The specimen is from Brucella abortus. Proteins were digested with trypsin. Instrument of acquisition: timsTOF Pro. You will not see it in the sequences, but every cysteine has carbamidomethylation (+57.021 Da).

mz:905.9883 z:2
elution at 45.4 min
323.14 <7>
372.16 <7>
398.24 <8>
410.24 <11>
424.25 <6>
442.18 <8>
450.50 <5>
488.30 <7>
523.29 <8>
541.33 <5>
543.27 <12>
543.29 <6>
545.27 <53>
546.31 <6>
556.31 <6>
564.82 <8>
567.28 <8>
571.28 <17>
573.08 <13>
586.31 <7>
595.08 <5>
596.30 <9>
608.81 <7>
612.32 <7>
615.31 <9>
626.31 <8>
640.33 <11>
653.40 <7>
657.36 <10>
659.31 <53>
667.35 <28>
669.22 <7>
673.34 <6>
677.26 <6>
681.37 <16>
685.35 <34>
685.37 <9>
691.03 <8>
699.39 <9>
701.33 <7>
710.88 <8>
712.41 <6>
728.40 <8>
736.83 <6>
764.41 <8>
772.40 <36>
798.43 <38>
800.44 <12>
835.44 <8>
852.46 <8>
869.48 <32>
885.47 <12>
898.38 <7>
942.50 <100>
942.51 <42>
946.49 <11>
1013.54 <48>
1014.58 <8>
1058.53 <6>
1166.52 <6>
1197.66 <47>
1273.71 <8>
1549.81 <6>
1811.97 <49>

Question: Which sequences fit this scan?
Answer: SVVEQAAIAGLLNPDASR, very strong

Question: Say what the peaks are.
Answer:
543.27  b5
545.27  y5
596.30  b6-H2O
657.36  a7
659.31  y6
667.35  b7-H2O
685.35  b7
772.40  y7
798.43  b8
852.46  b9-NH3
869.48  b9
885.47  y8
942.50  y9
1013.54  y10
1197.66  y12
1549.81  b16